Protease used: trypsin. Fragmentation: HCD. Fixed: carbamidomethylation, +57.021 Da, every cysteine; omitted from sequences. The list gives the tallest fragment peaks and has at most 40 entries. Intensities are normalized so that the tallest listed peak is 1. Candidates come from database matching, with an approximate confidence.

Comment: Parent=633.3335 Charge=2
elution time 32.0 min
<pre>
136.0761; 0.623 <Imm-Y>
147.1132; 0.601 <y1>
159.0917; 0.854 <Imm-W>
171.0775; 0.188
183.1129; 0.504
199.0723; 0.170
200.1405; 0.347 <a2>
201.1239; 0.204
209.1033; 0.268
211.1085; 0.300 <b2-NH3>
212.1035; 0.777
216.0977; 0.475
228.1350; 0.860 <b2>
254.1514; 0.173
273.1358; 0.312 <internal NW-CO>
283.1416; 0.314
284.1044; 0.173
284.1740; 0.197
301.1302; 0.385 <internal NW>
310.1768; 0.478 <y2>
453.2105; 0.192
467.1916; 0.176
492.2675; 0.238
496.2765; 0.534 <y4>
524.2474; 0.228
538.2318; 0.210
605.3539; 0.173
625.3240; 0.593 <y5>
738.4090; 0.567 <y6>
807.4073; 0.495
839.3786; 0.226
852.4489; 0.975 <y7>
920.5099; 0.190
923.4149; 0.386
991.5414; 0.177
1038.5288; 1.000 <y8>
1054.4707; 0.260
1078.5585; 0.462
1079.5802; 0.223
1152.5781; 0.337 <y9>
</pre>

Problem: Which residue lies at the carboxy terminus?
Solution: Lysine, K.

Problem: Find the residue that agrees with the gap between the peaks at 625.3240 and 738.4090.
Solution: gap=113.0850; residue=leucine or isoleucine (L/I); residue mass=113.0841

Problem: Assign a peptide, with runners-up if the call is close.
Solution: INWNIESVYK (0.99)

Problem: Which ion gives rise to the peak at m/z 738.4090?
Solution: Ion: y6. m/z: 738.4090. Corresponds to the last 6 residues (IESVYK), charge 1+.

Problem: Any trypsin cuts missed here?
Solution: There are none.